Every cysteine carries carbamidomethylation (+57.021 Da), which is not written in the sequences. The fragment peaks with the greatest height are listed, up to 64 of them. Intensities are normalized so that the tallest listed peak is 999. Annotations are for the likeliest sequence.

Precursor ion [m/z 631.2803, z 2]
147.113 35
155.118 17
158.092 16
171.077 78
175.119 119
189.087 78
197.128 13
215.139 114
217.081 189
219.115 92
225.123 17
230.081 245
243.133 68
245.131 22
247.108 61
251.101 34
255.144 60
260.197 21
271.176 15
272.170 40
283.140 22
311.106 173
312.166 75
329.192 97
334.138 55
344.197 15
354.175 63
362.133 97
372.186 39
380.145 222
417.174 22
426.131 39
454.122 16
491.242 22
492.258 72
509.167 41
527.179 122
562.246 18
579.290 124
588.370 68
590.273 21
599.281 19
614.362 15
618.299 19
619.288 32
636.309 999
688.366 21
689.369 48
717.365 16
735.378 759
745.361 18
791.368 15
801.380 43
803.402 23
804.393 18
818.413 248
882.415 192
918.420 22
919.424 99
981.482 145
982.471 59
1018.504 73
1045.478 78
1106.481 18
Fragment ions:
* 175.12 = y1
* 272.17 = y2
* 329.19 = y3
* 492.26 = y4
* 579.29 = y5
* 636.31 = y6
* 735.38 = y7
* 882.42 = y8
* 1045.48 = y9
* 217.08 = b2
* 380.15 = b3
* 527.18 = b4
* 158.09 = y1-NH3
* 255.14 = y2-NH3
* 312.17 = y3-NH3
* 618.30 = y6-H2O
* 619.29 = y6-NH3
* 717.37 = y7-H2O
* 818.41 = y8-CH4SO
* 981.48 = y9-CH4SO
* 362.13 = b3-H2O
* 509.17 = b4-H2O
* 562.25 = b5-CH4SO
* 189.09 = a2
* 599.28 = p-CH4SO^2+
* 251.10 = internal-SY
* 311.11 = internal-YM(+15.99)
* 426.13 = internal-DYM(+15.99)
Proposed peptides: {"TDYM(+15.99)VGSYGPR": "99%"}
PTMs: oxidation on M4
Precursor error: +1.2 ppm
Share of listed intensity explained: 72%
Bond coverage: 9 of 10
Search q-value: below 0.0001
Species: Homo sapiens
Order not fixed by the main ion series: T1-D2

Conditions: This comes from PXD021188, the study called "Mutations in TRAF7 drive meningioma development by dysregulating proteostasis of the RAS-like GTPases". Source organism: Homo sapiens. The sample: material: primary meningeal cells; extract: tryptic digest, total proteome. Proteins were proteolysed with trypsin. Acquired on Q Exactive HF.